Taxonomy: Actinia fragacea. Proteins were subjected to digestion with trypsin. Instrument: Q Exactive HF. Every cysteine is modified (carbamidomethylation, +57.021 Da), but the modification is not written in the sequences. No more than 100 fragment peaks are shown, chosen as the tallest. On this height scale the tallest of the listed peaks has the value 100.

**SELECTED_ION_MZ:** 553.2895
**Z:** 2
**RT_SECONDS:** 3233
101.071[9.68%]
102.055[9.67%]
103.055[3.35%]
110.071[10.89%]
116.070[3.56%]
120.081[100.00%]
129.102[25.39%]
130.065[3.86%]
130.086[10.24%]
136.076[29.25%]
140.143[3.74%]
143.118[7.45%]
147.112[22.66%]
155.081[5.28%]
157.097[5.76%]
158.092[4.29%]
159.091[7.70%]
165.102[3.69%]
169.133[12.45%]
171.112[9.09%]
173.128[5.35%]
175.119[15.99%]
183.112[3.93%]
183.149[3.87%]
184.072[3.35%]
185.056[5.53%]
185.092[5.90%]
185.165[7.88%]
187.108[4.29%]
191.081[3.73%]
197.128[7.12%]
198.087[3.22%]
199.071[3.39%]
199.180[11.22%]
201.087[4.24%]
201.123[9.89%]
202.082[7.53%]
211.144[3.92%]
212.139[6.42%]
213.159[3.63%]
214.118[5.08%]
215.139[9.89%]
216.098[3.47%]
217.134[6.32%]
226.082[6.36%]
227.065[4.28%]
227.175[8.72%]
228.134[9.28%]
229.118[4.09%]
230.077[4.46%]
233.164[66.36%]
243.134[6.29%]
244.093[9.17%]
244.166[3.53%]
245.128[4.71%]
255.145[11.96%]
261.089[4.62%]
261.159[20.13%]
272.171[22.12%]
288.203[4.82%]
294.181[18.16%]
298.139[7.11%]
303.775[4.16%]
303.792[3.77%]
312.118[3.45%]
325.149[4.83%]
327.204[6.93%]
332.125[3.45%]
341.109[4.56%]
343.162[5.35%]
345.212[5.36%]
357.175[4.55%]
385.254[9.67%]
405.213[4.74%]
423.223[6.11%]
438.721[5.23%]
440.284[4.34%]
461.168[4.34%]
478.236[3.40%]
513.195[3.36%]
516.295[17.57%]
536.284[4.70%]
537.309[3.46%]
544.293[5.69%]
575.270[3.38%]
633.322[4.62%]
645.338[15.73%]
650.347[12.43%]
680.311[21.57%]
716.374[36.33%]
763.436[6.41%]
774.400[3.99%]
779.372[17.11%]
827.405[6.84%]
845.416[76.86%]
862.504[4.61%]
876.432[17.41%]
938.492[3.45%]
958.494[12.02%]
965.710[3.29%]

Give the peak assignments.
imm(F) at 120.081, y(7) at 845.416, a(2) at 233.164, y(6) at 716.374, y(2) at 272.171, b(2) at 261.159, y(4) at 516.295, y(1) at 175.119, y(5) at 645.338, y(8) at 958.494, y(2)-NH3 at 255.145, internal LE-CO at 215.139, imm(E) at 102.055, y(3) at 385.254, y(7)-H2O at 827.405, internal LE at 243.134, internal EM at 261.089, internal EAEM at 461.168, y(1)-NH3 at 158.092, internal EA at 201.087, internal LP at 211.144, internal LP-CO at 183.149, internal AEM at 332.125

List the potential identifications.
FLEAEMLPR
Confidence: firm, 99%